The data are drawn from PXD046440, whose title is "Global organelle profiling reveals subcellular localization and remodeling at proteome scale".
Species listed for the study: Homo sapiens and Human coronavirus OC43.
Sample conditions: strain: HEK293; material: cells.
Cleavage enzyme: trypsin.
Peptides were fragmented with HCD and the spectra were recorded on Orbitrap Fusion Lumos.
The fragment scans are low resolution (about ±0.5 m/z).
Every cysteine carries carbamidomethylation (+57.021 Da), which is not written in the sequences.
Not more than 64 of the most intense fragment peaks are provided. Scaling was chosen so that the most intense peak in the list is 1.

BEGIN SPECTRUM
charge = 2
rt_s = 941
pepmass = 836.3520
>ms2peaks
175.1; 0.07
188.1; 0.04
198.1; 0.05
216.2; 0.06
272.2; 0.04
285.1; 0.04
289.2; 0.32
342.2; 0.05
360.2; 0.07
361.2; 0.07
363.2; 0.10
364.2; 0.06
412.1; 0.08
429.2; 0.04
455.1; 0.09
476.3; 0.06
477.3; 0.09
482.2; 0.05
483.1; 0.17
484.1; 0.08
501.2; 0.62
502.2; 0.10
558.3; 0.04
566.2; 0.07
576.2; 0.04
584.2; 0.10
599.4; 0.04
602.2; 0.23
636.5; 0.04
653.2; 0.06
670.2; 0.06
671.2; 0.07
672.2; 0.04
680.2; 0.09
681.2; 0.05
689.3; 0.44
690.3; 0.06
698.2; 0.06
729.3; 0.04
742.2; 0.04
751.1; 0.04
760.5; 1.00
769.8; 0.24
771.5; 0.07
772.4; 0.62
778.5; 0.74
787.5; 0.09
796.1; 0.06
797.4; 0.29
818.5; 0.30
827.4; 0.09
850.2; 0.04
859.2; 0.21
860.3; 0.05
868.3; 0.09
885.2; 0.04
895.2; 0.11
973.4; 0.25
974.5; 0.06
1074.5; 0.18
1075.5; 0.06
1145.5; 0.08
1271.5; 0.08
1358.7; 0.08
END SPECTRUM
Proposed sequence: QSSGS(ph)ATNVASTPDNR
Confidence: 0.95
Modified residues: phosphorylation on S5
Share of listed intensity explained: 64%
Backbone bonds with an ion: 13 of 15
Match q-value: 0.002
Protein: CLIP-associating protein 1 (CLASP1, Q7Z460)
Residues: 645-660
Taxon: Homo sapiens
Neutral mass: 1670.689 Da
Fragment ions:
y1: 175.1
y2: 289.2
y4: 501.2
y5: 602.2
y6: 689.3
y7: 760.5
y8: 859.2
y9: 973.4
y10: 1074.5
y11: 1145.5
y15 2+: 772.4
b2: 216.2
b4: 360.2
y2-NH3: 272.2
y4-H2O: 483.1
y5-H2O: 584.2
y7-H2O: 742.2
y13-H3PO4: 1271.5
y13-H3PO4 2+: 636.5
y14-H3PO4: 1358.7
b2-H2O: 198.1
b3-H2O: 285.1
b4-H2O: 342.2
b5-H3PO4: 429.2
b8-NH3: 796.1
b9-NH3: 895.2
a2: 188.1
precursor-H3PO4 2+: 787.5
precursor-H2O 2+: 827.4
y4 iso1: 502.2
y6 iso1: 690.3
y8 iso1: 860.3
y9 iso1: 974.5
y10 iso1: 1075.5